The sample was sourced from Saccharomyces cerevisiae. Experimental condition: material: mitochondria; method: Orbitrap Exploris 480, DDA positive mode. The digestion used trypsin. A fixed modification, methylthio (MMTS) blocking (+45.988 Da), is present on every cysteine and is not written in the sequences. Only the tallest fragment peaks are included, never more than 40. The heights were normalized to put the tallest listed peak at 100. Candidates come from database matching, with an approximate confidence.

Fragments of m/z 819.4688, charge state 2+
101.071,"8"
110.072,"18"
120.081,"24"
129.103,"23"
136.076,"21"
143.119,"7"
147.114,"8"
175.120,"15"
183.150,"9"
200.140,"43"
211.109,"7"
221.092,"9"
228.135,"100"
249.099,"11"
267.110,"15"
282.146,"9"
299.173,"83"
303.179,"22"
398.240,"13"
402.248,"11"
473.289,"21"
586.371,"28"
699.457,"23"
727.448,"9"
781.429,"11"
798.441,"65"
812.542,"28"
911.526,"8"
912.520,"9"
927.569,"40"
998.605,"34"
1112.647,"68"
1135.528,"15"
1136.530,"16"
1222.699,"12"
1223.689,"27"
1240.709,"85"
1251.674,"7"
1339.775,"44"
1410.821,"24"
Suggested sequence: NLAVQNADLIIAVGAR [confident]
Mods: none | Error: -1.8 ppm | Bond coverage: 13 of 15 | Organism: Saccharomyces cerevisiae | Specificity: one end was not made by the enzyme
Peak annotations:
y_1 175.120
y_3 303.179
y_4 402.248
y_5 473.289
y_6 586.371
y_7 699.457
y_8 812.542
y_9 927.569
y_10 998.605
y_11 1112.647
y_12 1240.709
y_13 1339.775
y_14 1410.821
b_2 228.135
b_3 299.173
b_4 398.240
y_12-H2O 1222.699
y_12-NH3 1223.689
b_2-NH3 211.109
b_3-NH3 282.146
a_2 200.140
immonium Q 101.071